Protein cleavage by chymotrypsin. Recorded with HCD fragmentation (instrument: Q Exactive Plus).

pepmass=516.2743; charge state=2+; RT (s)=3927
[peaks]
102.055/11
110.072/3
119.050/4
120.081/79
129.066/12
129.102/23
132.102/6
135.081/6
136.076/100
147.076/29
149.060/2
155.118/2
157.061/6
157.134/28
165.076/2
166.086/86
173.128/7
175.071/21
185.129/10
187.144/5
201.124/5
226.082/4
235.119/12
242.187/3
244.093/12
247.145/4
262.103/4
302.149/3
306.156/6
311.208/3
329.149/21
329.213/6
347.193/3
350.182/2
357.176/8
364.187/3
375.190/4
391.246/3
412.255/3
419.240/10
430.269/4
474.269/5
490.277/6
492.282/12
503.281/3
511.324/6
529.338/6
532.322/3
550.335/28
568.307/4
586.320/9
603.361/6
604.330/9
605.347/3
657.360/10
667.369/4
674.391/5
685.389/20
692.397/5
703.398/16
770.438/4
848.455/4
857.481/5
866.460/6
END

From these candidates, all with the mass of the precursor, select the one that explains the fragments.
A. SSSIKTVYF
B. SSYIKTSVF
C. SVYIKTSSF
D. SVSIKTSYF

A
Count the b and y ions that match: 12 for A, 4 for B, 3 for C and 4 for D.

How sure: high
Fragment annotation: [(136.08, "Imm-Y"), (166.09, "y1"), (120.08, "Imm-F"), (147.08, "a2"), (329.15, "y2"), (175.07, "b2"), (685.39, "b7-H2O"), (703.40, "b7"), (492.28, "int. KTVY"), (244.09, "b3-H2O"), (657.36, "y5"), (586.32, "b6-H2O"), (604.33, "b6"), (357.18, "b4-H2O"), (173.13, "int. SI-CO"), (157.06, "b2-H2O"), (866.46, "b8"), (201.12, "int. SI"), (857.48, "y7"), (430.27, "int. SIKT"), (262.10, "b3"), (848.46, "b8-H2O"), (375.19, "b4"), (770.44, "y6"), (503.28, "b5"), (242.19, "int. IK"), (364.19, "int. TVY"), (347.19, "a4")]